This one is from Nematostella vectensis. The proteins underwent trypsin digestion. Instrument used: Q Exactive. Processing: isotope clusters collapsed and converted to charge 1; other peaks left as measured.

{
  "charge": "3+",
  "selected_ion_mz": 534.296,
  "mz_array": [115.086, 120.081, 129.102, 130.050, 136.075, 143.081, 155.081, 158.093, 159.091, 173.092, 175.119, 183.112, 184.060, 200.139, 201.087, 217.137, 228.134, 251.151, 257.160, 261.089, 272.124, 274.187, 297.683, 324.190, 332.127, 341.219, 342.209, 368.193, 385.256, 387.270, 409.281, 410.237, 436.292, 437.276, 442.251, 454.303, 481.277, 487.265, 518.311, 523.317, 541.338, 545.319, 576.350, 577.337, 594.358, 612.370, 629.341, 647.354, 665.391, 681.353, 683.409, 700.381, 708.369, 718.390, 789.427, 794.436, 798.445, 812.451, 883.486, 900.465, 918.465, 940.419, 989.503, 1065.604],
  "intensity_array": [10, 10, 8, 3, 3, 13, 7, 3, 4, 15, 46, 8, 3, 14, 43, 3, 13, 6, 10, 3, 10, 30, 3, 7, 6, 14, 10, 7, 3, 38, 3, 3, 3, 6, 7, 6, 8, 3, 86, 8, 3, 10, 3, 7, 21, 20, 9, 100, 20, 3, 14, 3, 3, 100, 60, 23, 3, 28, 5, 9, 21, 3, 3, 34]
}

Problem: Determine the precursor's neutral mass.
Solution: The neutral mass is 1599.866 Da, from (m/z − 1.00728) × 3.

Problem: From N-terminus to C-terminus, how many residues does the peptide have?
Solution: 15 residues in total.

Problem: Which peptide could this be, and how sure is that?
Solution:
#1 QVLLSAAEAAEMIVR [99%]

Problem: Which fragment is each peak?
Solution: 115.09 int(AA-CO) | 143.08 int(AA) | 158.09 y1-NH3 | 173.09 int(AE-CO) | 175.12 y1 | 200.14 a2 | 201.09 int(AE) | 228.13 b2 | 257.16 y2-NH3 | 261.09 int(EM) | 272.12 int(AAE) | 274.19 y2 | 324.19 b3-NH3 | 332.13 int(AEM) | 341.22 b3 | 387.27 y3 | 436.29 b4-H2O | 437.28 b4-NH3 | 454.30 b4 | 518.31 y4 | 541.34 b5 | 594.36 b6-H2O | 612.37 b6 | 629.34 y5-H2O | 647.35 y5 | 665.39 b7-H2O | 683.41 b7 | 700.38 y6-H2O | 718.39 y6 | 789.43 y7 | 794.44 b8-H2O | 812.45 b8 | 883.49 b9 | 900.47 y8-H2O | 918.47 y8 | 989.50 y9

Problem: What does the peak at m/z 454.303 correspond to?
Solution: For m/z 454.303, the assignment is b4: the first 4 residues (QVLL), charge 1+.

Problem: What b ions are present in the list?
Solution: b2, b3, b4, b5, b6, b7, b8 and b9.

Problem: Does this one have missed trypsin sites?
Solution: Count: 0.

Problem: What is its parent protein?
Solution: T-complex protein 1 subunit beta (NEMVEDRAFT_v1g191440, A7SMT1), residues 500 to 514 (shared; other genes: 2).